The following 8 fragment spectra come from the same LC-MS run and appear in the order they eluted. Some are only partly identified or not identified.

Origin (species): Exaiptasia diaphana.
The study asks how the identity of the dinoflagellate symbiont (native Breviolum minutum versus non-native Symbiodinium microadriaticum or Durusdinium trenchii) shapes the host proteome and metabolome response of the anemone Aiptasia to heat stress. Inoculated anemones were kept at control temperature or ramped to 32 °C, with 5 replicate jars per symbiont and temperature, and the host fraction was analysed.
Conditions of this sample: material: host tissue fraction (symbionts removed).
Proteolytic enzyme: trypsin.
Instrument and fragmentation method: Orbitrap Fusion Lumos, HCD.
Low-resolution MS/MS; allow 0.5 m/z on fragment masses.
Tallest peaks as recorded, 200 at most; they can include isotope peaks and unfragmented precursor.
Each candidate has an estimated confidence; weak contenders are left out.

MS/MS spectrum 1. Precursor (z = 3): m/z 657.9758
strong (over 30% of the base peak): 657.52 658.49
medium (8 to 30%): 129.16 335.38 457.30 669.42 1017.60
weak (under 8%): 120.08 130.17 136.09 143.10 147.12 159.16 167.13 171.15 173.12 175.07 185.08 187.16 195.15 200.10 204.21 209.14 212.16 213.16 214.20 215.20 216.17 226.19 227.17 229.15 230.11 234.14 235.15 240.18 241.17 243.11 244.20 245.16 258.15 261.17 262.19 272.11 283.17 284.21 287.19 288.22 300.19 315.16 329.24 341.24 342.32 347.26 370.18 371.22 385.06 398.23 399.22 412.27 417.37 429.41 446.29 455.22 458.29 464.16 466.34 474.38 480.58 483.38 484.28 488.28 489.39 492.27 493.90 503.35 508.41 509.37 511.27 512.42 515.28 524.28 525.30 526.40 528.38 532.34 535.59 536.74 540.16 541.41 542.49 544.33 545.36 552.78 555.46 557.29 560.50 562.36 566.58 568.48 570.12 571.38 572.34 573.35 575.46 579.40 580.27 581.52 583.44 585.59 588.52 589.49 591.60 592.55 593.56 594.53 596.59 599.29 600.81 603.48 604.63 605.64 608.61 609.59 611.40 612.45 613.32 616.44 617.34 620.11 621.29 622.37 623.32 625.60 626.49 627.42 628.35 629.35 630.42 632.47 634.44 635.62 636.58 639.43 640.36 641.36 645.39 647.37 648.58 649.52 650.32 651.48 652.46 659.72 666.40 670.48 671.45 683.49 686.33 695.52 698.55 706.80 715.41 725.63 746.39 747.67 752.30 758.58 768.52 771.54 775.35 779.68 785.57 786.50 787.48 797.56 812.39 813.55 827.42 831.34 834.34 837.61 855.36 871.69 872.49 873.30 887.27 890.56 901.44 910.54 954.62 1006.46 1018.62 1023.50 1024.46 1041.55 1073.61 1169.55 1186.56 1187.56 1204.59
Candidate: DNGDGTH[Carbamidomethyl]TVSYVPDKPGR
How sure: 60%
Close rivals: DNGD[Carbamidomethyl]GTHTVSYVPDKPGR (10%); anything else (30%)
The fragments leave the site open.
Measured neutral mass: 1970.906 Da
Assigned peaks (best match):
175.07 → y1
329.24 → y3
457.30 → y4
572.34 → y5
669.42 → y6
335.38 → y6 2+
768.52 → y7
230.11 → b2
855.36 → b8
1204.59 → b11
136.09 → immonium Y
458.29 → y4 M+1
670.48 → y6 M+1

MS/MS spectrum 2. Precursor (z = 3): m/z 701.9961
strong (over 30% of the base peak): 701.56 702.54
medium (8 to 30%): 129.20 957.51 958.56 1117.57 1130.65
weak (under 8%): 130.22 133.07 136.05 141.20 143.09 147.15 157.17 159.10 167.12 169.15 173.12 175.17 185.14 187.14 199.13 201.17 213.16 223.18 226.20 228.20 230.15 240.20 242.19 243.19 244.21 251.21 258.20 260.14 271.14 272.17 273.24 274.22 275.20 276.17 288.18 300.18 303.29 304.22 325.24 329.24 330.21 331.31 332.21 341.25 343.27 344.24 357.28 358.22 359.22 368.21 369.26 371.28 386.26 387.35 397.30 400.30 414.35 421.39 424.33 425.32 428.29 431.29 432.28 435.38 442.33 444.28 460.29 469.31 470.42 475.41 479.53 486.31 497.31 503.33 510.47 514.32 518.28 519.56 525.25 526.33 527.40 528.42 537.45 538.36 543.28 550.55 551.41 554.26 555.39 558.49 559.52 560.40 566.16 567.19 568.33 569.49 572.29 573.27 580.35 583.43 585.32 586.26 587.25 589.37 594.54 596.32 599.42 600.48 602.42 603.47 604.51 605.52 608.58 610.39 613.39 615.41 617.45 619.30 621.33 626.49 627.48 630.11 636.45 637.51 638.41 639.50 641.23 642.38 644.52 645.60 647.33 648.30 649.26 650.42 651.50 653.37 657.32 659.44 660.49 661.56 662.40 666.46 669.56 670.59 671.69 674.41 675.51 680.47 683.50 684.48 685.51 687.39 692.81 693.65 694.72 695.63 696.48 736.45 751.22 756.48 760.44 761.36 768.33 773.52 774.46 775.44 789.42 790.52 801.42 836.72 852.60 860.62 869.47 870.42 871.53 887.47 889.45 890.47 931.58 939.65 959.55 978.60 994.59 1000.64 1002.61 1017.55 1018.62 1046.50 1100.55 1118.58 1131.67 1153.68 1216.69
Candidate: VGNC[Carbamidomethyl]NGLATVC[Carbamidomethyl]PADNQEKR with an M+1 precursor
How sure: 98%
Cleavages seen: 11 of 18 | Measured neutral mass: 2102.966 Da (M+1 peak) | Residues the ladder does not order: G2-N3, N5-T9, P12-A13, N15-Q16
Assigned peaks:
175.17 → y1
303.29 → y2
432.28 → y3
674.41 → y5
789.42 → y6
957.51 → y8
479.53 → y8 2+
1117.57 → y9
559.52 → y9 2+
1216.69 → y10
1002.61 → y18 2+
271.14 → b3
431.29 → b4
887.47 → b9
129.20 → a2
790.52 → y6 M+1
958.56 → y8 M+1
1118.58 → y9 M+1

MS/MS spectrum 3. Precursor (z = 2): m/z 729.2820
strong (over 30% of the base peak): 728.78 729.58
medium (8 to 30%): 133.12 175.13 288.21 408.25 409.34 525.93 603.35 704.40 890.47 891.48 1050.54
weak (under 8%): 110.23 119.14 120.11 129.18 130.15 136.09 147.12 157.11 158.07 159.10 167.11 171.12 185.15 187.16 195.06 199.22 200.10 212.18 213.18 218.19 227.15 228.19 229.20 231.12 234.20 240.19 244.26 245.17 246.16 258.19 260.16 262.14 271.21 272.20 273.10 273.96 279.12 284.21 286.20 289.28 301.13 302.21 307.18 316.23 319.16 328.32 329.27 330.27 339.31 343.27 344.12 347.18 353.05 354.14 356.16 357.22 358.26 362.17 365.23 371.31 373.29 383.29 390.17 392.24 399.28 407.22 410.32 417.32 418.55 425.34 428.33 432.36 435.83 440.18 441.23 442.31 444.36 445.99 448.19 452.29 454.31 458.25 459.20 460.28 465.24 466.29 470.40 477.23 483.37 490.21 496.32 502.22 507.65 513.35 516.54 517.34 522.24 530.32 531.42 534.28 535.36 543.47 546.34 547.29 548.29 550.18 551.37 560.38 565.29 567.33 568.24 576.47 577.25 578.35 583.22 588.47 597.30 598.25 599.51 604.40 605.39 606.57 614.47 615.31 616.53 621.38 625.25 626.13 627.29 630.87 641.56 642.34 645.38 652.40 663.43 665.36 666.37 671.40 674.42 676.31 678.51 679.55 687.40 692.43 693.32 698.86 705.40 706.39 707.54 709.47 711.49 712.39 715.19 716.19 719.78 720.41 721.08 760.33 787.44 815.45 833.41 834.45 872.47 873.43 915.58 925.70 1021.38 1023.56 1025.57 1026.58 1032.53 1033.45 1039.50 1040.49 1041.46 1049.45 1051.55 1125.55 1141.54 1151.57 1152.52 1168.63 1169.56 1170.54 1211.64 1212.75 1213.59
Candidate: C[Pyro-carbamidomethyl]YTC[Carbamidomethyl]GETGHYAR
How sure: 75%
Close rivals: anything else (25%)
Measured neutral mass: 1456.549 Da
Assigned peaks:
175.13 → y1
246.16 → y2
409.34 → y3
546.34 → y4
603.35 → y5
704.40 → y6
833.41 → y7
417.32 → y7 2+
890.47 → y8
445.99 → y8 2+
1050.54 → y9
525.93 → y9 2+
1151.57 → y10
576.47 → y10 2+
307.18 → b2
408.25 → b3
568.24 → b4
625.25 → b5
1049.45 → b9
229.20 → y2-NH3
392.24 → y3-NH3
687.40 → y6-NH3
815.45 → y7-H2O
872.47 → y8-H2O
1032.53 → y9-H2O
390.17 → b3-H2O
550.18 → b4-H2O
279.12 → a2
597.30 → a5
720.41 → parent-H2O 2+
110.23 → immonium H
136.09 → immonium Y
410.32 → y3 M+1
547.29 → y4 M+1
604.40 → y5 M+1
626.13 → b5 M+1
705.40 → y6 M+1
834.45 → y7 M+1
891.48 → y8 M+1
1051.55 → y9 M+1
1152.52 → y10 M+1

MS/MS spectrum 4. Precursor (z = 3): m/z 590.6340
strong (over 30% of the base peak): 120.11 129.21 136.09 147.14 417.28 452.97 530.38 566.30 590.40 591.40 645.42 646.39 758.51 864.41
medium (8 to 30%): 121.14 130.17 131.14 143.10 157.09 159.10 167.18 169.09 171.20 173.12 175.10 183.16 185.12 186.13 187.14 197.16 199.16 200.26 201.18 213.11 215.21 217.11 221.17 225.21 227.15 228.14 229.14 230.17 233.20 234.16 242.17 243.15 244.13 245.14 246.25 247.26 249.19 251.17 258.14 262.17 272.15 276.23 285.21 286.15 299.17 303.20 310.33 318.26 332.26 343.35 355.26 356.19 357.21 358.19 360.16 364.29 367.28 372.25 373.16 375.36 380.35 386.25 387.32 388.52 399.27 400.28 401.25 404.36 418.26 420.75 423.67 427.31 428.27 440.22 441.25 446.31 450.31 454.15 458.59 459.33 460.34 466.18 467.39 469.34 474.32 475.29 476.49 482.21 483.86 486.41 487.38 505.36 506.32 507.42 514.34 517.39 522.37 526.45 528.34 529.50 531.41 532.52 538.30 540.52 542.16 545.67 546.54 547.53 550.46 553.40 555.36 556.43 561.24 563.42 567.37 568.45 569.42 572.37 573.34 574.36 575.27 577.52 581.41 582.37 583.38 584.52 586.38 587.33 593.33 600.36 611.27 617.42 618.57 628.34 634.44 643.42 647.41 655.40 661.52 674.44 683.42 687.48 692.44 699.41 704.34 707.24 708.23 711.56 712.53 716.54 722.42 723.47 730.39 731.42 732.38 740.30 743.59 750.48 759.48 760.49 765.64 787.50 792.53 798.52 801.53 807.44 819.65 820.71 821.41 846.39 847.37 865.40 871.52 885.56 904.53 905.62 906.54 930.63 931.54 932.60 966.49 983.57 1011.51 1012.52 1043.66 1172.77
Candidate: LHEGEPSNFLDLGGGVK with an M+1 precursor
How sure: 99%
Cleavages seen: 11 of 16 | Measured neutral mass: 1768.880 Da (M+1 peak) | Residues the ladder does not order: L1-H2, E3-E5, P6-S7
Assigned peaks:
147.14 → y1
246.25 → y2
303.20 → y3
417.28 → y5
530.38 → y6
645.42 → y7
758.51 → y8
905.62 → y9
251.17 → b2
566.30 → b5
750.48 → b7
864.41 → b8
1011.51 → b9
129.21 → y1-H2O
233.20 → b2-H2O
732.38 → b7-H2O
120.11 → immonium F
418.26 → y5 M+1
567.37 → b5 M+1
646.39 → y7 M+1
759.48 → y8 M+1
865.40 → b8 M+1
906.54 → y9 M+1
1012.52 → b9 M+1

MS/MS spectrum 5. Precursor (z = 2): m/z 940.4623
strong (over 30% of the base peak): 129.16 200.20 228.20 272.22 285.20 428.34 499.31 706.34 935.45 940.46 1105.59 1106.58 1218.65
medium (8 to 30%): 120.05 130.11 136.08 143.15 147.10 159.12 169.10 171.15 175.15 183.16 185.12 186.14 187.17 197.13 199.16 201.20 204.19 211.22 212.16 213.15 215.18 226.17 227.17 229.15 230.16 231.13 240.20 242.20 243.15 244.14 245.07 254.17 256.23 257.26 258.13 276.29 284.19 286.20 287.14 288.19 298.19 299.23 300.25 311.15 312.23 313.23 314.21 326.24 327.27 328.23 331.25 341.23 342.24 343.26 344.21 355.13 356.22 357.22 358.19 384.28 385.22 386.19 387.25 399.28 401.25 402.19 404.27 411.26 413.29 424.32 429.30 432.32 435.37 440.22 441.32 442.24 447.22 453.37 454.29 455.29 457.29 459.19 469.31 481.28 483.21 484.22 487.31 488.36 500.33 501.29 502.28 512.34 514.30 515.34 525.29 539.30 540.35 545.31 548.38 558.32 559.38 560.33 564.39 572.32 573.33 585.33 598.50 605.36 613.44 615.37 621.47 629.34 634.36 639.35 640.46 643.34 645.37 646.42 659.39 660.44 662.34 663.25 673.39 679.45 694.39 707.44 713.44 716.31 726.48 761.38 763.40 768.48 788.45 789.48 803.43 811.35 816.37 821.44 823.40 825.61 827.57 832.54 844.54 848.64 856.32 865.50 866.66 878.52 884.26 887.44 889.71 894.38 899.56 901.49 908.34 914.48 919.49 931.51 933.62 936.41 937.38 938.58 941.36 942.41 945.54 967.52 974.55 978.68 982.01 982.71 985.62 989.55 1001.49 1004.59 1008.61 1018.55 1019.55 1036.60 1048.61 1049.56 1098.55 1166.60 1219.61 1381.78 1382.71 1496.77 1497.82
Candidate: [Carbamidomethyl]-VAGVDYIGLGGDYDGVPR
How sure: 70%
Close rivals: anything else (30%)
Measured neutral mass: 1878.910 Da
Assigned peaks:
175.15 → y1
272.22 → y2
428.34 → y4
706.34 → y6
821.44 → y7
878.52 → y8
935.45 → y9
1048.61 → y10
1105.59 → y11
1218.65 → y12
1381.78 → y13
1496.77 → y14
228.20 → b2
285.20 → b3
384.28 → b4
499.31 → b5
662.34 → b6
832.54 → b8
945.54 → b9
254.17 → y2-H2O
411.26 → y4-NH3
803.43 → y7-H2O
481.28 → b5-H2O
129.16 → a1
200.20 → a2
634.36 → a6
931.51 → parent-H2O 2+
136.08 → immonium Y
429.30 → y4 M+1
500.33 → b5 M+1
663.25 → b6 M+1
707.44 → y6 M+1
936.41 → y9 M+1
1049.56 → y10 M+1
1106.58 → y11 M+1
1219.61 → y12 M+1
1382.71 → y13 M+1
1497.82 → y14 M+1

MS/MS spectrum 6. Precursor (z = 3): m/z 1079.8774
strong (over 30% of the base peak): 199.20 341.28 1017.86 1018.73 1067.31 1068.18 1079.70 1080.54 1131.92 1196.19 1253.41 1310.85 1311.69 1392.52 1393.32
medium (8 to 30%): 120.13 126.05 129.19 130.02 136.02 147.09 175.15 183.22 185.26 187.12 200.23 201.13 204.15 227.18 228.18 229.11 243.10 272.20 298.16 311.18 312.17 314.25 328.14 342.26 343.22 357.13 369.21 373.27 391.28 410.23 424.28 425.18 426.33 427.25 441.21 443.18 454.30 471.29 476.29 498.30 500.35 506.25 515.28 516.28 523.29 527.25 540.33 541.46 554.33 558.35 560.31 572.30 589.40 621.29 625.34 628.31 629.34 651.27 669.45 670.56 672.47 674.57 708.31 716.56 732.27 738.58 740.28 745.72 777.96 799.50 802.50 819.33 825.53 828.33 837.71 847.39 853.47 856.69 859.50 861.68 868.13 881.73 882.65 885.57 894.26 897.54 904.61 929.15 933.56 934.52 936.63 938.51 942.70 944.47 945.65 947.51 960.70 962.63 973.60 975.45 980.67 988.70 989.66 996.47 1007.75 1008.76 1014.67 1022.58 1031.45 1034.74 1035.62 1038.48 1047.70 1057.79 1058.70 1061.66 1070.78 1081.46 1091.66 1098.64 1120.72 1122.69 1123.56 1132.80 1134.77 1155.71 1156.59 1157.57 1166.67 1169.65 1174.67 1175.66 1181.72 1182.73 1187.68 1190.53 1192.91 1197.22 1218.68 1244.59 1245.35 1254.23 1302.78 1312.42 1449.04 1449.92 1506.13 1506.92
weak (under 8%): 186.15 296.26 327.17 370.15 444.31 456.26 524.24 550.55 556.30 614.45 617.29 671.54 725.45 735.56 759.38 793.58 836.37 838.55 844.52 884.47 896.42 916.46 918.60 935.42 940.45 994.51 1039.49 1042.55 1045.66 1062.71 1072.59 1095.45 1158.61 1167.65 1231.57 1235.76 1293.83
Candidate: LINLYDN[Deamidated]EEVGSQSAQGAC[Carbamidomethyl]SSLTEIILRR
How sure: 55%
Close rivals: LINLYDNEEVGSQSAQGAC[Carbamidomethyl]SSLTEIILRR with an M+1 precursor (30%); anything else (15%)
Deamidation and a 13C precursor both add about 1 Da.
Measured neutral mass: 3236.610 Da
Assigned peaks (best match):
175.15 → y1
799.50 → y6
1187.68 → y10
802.50 → y14 2+
945.65 → y17 2+
1017.86 → y19 2+
1067.31 → y20 2+
1131.92 → y21 2+
1196.19 → y22 2+
1253.41 → y23 2+
836.37 → y23 3+
1310.85 → y24 2+
1392.52 → y25 2+
227.18 → b2
341.28 → b3
454.30 → b4
617.29 → b5
732.27 → b6
847.39 → b7
793.58 → y14-H2O 2+
199.20 → a2
1169.65 → b22 2+ or y10-H2O
136.02 → immonium Y

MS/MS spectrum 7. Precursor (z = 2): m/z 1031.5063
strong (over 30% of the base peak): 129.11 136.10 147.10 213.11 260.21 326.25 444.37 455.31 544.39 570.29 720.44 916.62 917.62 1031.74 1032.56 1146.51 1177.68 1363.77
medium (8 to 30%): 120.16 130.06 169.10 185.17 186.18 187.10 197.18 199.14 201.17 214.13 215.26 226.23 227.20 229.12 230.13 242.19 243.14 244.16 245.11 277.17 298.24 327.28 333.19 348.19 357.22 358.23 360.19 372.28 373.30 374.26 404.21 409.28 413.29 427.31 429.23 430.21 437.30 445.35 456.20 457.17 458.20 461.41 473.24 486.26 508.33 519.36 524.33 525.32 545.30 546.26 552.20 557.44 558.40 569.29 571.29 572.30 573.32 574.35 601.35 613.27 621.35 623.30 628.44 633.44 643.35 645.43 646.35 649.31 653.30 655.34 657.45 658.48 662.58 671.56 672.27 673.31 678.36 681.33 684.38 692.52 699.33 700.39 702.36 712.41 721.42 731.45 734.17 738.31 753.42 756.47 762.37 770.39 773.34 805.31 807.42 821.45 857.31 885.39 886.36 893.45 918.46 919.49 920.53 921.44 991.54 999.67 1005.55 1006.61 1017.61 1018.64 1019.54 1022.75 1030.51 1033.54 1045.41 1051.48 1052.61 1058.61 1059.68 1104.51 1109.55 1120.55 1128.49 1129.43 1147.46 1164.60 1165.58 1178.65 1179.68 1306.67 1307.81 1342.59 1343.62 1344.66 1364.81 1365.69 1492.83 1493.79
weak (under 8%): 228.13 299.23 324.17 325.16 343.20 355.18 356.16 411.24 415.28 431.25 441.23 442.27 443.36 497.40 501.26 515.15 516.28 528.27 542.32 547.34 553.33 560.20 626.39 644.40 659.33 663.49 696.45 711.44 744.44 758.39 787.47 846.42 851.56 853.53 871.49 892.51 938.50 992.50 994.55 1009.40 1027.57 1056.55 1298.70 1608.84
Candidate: PDLEDEGEC[Carbamidomethyl]TPVYIAILK
How sure: 99%
Cleavages seen: 15 of 17 | Measured neutral mass: 2060.998 Da | Residues the ladder does not order: P1-D2, P11-V12
Assigned peaks:
147.10 → y1
260.21 → y2
373.30 → y3
444.37 → y4
557.44 → y5
720.44 → y6
916.62 → y8
1017.61 → y9
1177.68 → y10
1306.67 → y11
1363.77 → y12
1492.83 → y13
213.11 → b2
326.25 → b3
455.31 → b4
570.29 → b5
699.33 → b6
756.47 → b7
885.39 → b8
1045.41 → b9
1146.51 → b10
1342.59 → b12
129.11 → y1-H2O
242.19 → y2-H2O
999.67 → y9-H2O
437.30 → b4-H2O
552.20 → b5-H2O
681.33 → b6-H2O
738.31 → b7-H2O
1128.49 → b10-H2O
185.17 → a2
298.24 → a3
542.32 → a5
427.31 → y4-NH3 or a4
1022.75 → parent-H2O 2+
136.10 → immonium Y
374.26 → y3 M+1
445.35 → y4 M+1
456.20 → b4 M+1
553.33 → b5-H2O M+1
558.40 → y5 M+1
571.29 → b5 M+1
700.39 → b6 M+1
721.42 → y6 M+1
886.36 → b8 M+1
917.62 → y8 M+1
1018.64 → y9 M+1
1129.43 → b10-H2O M+1
1147.46 → b10 M+1
1178.65 → y10 M+1
1307.81 → y11 M+1
1343.62 → b12 M+1
1364.81 → y12 M+1
1493.79 → y13 M+1

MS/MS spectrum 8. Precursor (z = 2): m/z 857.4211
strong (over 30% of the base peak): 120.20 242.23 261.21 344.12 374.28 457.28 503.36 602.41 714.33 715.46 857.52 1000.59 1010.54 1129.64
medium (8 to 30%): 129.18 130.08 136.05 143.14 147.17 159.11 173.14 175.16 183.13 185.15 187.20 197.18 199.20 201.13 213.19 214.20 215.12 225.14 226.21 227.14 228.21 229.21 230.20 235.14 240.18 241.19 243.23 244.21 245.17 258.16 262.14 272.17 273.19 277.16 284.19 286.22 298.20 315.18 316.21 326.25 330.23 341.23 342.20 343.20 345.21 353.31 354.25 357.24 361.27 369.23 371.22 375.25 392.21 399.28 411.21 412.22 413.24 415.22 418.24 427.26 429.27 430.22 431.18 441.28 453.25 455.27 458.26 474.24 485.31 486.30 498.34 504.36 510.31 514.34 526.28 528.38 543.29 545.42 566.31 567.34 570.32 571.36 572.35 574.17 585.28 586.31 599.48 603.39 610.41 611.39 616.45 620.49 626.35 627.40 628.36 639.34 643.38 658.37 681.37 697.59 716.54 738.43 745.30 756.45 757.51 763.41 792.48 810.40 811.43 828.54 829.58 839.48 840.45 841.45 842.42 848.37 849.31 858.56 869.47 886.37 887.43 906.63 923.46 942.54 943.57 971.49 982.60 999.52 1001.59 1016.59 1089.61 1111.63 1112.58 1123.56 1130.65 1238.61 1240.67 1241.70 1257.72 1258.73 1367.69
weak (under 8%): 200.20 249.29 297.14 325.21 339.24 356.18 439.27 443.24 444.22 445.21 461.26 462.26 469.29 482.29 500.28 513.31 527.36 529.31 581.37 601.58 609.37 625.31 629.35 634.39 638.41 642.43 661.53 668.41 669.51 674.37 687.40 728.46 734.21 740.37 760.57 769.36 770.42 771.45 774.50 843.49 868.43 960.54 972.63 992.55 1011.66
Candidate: C[Pyro-carbamidomethyl]AELQEGDILVEINK
How sure: 75%
Close rivals: anything else (25%)
Measured neutral mass: 1712.828 Da
Assigned peaks:
147.17 → y1
261.21 → y2
374.28 → y3
503.36 → y4
602.41 → y5
715.46 → y6
828.54 → y7
943.57 → y8
1000.59 → y9
1129.64 → y10
1257.72 → y11
215.12 → b2
344.12 → b3
457.28 → b4
585.28 → b5
714.33 → b6
886.37 → b8
999.52 → b9
129.18 → y1-H2O
244.21 → y2-NH3
316.21 → a3
429.27 → a4
375.25 → y3 M+1
458.26 → b4 M+1
504.36 → y4 M+1
586.31 → b5 M+1
603.39 → y5 M+1
716.54 → y6 M+1
829.58 → y7 M+1
887.43 → b8 M+1
1001.59 → y9 M+1
1130.65 → y10 M+1
1258.73 → y11 M+1